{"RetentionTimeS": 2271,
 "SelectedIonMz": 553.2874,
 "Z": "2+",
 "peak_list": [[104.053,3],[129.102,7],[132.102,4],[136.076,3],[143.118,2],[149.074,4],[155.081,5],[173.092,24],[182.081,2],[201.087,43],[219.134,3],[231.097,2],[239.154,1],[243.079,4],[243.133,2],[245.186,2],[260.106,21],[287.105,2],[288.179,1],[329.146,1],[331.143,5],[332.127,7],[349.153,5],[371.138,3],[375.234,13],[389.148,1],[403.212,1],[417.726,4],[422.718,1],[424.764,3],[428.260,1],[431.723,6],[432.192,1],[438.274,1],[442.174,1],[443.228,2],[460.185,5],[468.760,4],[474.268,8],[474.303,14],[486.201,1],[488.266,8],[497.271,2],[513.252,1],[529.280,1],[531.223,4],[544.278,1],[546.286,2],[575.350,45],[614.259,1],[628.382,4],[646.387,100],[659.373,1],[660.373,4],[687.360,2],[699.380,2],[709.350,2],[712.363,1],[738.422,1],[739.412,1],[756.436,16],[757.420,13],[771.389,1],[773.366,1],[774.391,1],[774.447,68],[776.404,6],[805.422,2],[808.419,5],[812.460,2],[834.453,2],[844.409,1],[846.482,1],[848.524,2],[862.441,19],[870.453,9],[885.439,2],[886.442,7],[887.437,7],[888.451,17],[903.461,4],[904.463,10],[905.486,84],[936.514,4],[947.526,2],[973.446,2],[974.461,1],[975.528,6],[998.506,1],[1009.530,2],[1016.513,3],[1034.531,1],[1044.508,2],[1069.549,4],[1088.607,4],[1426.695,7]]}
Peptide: AEMQATVRSL
Probability: 0.99
Mods: none | Calculated mass: 1104.5597 Da | Share of listed intensity explained: 71% | Backbone bonds with an ion: 9 of 9 | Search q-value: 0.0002 | Source protein: Centrosomal protein of 83 kDa (CEP83, Q9Y592) | Position in protein: 257-266 | Measured neutral mass: 1104.560 Da
Assignments: 132.10 (y(1)), 219.13 (y(2)), 375.23 (y(3)), 474.30 (y(4)), 575.35 (y(5)), 288.18 (y(5)²⁺), 646.39 (y(6)), 774.45 (y(7)), 905.49 (y(8)), 1034.53 (y(9)), 201.09 (b(2)), 332.13 (b(3)), 460.19 (b(4)), 531.22 (b(5)), 887.44 (b(8)), 628.38 (y(6)-H2O), 756.44 (y(7)-H2O), 757.42 (y(7)-NH3), 888.45 (y(8)-NH3), 1016.51 (y(9)-H2O), 442.17 (b(4)-H2O), 614.26 (b(6)-H2O), 173.09 (a(2)), 432.19 (a(4)), 544.28 (precursor-H2O²⁺), 260.11 (internal MQ), 331.14 (internal MQA), 371.14 (internal EMQ-H2O), 389.15 (internal EMQ), 428.26 (internal ATVR), 104.05 (imm(M))
Apparently also in the isolation window: GLKVREYEL (2+, m/z 553.81): 709.35 (y(5)), 808.42 (y(6)), 846.48 (b(7)), 936.51 (y(7)), 975.53 (b(8))

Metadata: Sampled organism(s): Homo sapiens. The sample: strain: C8166; material: T cell line cells; treatment: uninfected; extract: HLA class I-bound peptides (W6/32 immunoprecipitation). Digestion enzyme: none used. The data come from Orbitrap Fusion Lumos.